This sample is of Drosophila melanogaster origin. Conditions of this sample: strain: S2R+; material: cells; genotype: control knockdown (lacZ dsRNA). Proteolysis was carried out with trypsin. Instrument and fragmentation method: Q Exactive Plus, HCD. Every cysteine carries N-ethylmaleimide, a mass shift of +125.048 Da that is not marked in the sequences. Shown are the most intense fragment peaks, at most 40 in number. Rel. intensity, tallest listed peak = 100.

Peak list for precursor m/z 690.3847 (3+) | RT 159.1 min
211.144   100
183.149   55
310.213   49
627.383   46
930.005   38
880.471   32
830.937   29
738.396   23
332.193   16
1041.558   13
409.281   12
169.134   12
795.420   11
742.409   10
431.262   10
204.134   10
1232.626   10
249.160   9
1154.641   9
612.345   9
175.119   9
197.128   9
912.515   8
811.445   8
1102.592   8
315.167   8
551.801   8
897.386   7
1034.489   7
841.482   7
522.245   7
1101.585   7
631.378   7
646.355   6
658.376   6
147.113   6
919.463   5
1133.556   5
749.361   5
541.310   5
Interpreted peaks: 147.11 is y(1) +K; 204.13 is y(2) +G; 332.19 is y(3) +Q; 431.26 is y(4) +V; 627.38 is y(6) +PV; 742.41 is y(7) +D; 841.48 is y(8) +V; 912.52 is y(9) +A; 1041.56 is y(10) +E; 1154.64 is y(11) +L; 646.36 is y(12)++ +H; 738.40 is y(14)++ +PS; 795.42 is y(15)++ +N; 830.94 is y(16)++ +A; 880.47 is y(17)++ +V; 930.01 is y(18)++ +V; 211.14 is b(2) +[+26.0157]-LA; 310.21 is b(3) +V; 409.28 is b(4) +V; 315.17 is y(3)-NH3; 183.15 is a(2); 169.13 is PV-CO internal; 197.13 is PV internal
Plausible peptides: {"[+26.0157]-LAVVANPSHLEAVDPVVQGK": "high, 90%"}
Calculated mass: 2068.1317 Da
Precursor error: +0.3 ppm
Cleavages seen: 16 of 19
Protein's organism: Drosophila melanogaster